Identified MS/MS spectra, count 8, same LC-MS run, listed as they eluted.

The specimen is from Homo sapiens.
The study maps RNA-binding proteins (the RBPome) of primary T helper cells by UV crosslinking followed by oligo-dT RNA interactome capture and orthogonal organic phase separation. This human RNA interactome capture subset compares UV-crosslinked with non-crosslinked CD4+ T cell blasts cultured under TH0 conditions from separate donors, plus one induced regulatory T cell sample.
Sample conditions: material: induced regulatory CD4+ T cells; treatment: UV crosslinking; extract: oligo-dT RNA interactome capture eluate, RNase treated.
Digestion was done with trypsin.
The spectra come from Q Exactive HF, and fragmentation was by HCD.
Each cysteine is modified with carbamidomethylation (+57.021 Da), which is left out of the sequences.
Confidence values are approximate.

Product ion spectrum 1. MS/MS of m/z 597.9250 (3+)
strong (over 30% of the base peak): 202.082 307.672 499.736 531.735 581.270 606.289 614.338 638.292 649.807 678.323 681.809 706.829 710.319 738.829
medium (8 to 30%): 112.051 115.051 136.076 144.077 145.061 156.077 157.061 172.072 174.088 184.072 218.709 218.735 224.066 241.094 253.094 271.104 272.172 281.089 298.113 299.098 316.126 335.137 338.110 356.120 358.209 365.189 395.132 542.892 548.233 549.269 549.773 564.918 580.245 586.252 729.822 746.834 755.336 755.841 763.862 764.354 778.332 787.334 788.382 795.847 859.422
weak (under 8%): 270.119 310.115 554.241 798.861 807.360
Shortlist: {"GGSNGGSNVGM(ox)EDGERPR": 0.99}
Interpreted peaks:
115.051 b2
144.077 int. NG-CO
145.061 int. GS
172.072 int. NG
174.088 a3
184.072 b3-H2O
202.082 b3
272.172 y2
298.113 b4-H2O
299.098 b4-NH3
307.672 y5++
316.126 b4
356.120 b5-NH3
365.189 y6++
499.736 y9-CH4SO++
531.735 y9++
549.269 y10-CH4SO++
549.773 y10-CH4SO++ isotope
581.270 y10++
606.289 y11-CH4SO++
614.338 y5
638.292 y11++
649.807 y12-CH4SO++
678.323 y13-CH4SO++
681.809 y12++
706.829 y14-CH4SO++
710.319 y13++
729.822 y14-H2O++
738.829 y14++
787.334 b10
795.847 y15++

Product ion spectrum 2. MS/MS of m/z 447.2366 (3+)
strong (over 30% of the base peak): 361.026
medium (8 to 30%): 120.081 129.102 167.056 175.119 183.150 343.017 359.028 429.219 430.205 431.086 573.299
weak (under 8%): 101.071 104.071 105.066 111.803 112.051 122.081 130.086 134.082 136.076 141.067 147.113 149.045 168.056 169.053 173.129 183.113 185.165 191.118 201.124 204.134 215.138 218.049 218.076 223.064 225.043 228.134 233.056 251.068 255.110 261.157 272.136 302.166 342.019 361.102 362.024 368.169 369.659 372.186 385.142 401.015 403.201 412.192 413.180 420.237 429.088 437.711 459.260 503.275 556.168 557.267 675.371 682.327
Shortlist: {"SQGGVQPIPSQGGK": 0.90}
Interpreted peaks:
101.071 imm(Q)
129.102 y1-H2O
130.086 y1-NH3
147.113 y1
204.134 y2
255.110 b3-H2O
261.157 y3
372.186 y4-NH3
557.267 b6
573.299 y6

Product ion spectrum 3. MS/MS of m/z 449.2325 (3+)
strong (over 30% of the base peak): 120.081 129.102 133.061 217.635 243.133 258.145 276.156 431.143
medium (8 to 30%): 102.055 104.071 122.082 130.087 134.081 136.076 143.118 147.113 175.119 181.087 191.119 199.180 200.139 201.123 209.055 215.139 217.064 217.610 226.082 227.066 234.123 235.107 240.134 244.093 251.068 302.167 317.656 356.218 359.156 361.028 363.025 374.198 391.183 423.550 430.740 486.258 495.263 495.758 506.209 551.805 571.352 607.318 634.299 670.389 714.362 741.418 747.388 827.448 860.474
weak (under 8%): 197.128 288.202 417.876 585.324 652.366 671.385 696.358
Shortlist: {"ELENIIQETEK": 0.98}
Interpreted peaks:
102.055 a1
129.102 y1-H2O
130.087 y1-NH3
147.113 y1
215.139 a2
243.133 b2
258.145 y2-H2O
276.156 y2
317.656 y5++
359.156 int. QET
374.198 y6++
430.740 y7++
634.299 y5
747.388 y6
860.474 y7

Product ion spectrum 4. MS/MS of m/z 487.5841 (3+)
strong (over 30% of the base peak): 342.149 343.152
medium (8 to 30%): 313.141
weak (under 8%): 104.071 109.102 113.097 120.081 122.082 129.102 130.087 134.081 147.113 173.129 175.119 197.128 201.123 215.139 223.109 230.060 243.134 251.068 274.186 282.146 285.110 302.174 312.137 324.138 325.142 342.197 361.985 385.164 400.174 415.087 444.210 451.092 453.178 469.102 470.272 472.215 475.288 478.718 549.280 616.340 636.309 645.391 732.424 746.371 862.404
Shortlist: {"SLPTTVPESPNYR": 0.90}
Interpreted peaks:
173.129 a2
175.119 y1
201.123 b2
549.280 y4
636.309 y5
862.404 y7

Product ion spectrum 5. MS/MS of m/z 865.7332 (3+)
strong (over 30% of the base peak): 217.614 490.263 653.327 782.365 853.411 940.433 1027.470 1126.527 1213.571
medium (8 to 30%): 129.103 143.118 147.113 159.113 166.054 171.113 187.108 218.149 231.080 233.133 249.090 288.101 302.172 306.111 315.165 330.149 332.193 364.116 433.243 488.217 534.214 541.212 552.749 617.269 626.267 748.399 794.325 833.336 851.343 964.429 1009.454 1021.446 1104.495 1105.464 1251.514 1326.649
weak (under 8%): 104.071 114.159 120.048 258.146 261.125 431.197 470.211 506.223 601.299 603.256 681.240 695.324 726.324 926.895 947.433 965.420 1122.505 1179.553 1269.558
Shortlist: {"AVSEM(ox)STEIGTM(ox)ISVSSAEYGTNAK": 0.99}
Interpreted peaks:
129.103 y1-H2O
143.118 a2
147.113 y1
159.113 int. VS-CO
171.113 b2
187.108 int. VS
218.149 y2
231.080 int. TM(ox)-H2O
233.133 int. M(ox)I-CO
249.090 int. TM(ox)
258.146 b3
261.125 int. M(ox)I
288.101 int. GTM(ox)-H2O
306.111 int. GTM(ox)
315.165 y3-NH3
332.193 y3
364.116 int. SEM(ox)
433.243 y4
490.263 y5
534.214 b5
603.256 b6-H2O
653.327 y6
782.365 y7
833.336 b8-H2O
851.343 b8
853.411 y8
940.433 y9
964.429 b9
1009.454 y10-H2O
1021.446 b10
1027.470 y10
1104.495 b11-H2O
1122.505 b11
1126.527 y11
1213.571 y12
1251.514 b12-H2O
1269.558 b12
1326.649 y13

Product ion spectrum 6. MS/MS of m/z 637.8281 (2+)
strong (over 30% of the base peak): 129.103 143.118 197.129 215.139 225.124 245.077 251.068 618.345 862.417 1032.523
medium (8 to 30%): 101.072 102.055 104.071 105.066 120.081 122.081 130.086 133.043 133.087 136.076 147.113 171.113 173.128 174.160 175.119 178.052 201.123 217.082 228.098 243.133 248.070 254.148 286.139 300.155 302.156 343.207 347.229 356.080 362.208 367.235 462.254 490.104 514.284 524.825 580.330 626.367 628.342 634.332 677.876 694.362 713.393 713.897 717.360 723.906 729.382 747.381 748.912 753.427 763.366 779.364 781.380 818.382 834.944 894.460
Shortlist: {"ELGLDEGVDSLK": 0.99}
Interpreted peaks:
102.055 a1
129.103 y1-H2O
130.086 y1-NH3
147.113 y1
215.139 a2
225.124 b2-H2O
243.133 b2
286.139 int. GLD
300.155 b3
347.229 y3
462.254 y4
618.345 y6
729.382 y7-H2O
747.381 y7
862.417 y8
1032.523 y10

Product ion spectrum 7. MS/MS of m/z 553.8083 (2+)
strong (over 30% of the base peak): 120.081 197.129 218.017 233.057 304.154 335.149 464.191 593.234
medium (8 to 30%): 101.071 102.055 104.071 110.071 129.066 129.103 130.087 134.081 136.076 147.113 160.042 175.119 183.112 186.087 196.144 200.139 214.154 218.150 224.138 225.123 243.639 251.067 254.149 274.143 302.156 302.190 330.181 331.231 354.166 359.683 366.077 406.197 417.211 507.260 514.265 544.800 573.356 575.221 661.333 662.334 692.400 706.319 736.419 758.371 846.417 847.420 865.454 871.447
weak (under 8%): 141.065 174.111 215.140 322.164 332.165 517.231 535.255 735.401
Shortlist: {"QLEYLELAK": 0.99}
Interpreted peaks:
101.071 a1
102.055 imm(E)
129.103 y1-H2O
130.087 y1-NH3
136.076 imm(Y)
147.113 y1
200.139 y2-H2O
214.154 a2
218.150 y2
224.138 b2-H2O
225.123 b2-NH3
331.231 y3
354.166 b3-NH3
406.197 int. LEY
517.231 b4-NH3
544.800 prec-H2O++
573.356 y5
736.419 y6
758.371 b6-H2O
865.454 y7
871.447 b7-H2O

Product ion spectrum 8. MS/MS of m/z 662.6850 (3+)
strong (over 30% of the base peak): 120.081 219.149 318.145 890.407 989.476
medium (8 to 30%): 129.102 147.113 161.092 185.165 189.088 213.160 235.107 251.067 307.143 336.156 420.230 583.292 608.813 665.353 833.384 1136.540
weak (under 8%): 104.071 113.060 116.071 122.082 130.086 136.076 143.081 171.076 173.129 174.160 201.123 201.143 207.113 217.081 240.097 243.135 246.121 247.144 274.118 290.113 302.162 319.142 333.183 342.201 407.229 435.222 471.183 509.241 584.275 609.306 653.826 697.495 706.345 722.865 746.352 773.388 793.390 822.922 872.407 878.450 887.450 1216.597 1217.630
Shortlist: {"VLEVTDLPEGITRTEADK": 0.90}
Interpreted peaks:
129.102 y1-H2O
130.086 y1-NH3
147.113 y1
185.165 a2
213.160 b2
333.183 y3
342.201 b3
608.813 y11++
665.353 y12++
722.865 y13++
773.388 y14++
822.922 y15++
878.450 y16-H2O++
887.450 y16++
1216.597 y11
Further peaks fit a co-eluting peptide: TSFVGSYYLCK, 2+, precursor 662.82. Ions: b2 189.088, y2 307.143, b3 336.156, y3 420.230, b4 435.222, y4 583.292, y5 746.352, y6 833.384, y7 890.407, y8 989.476, y9 1136.540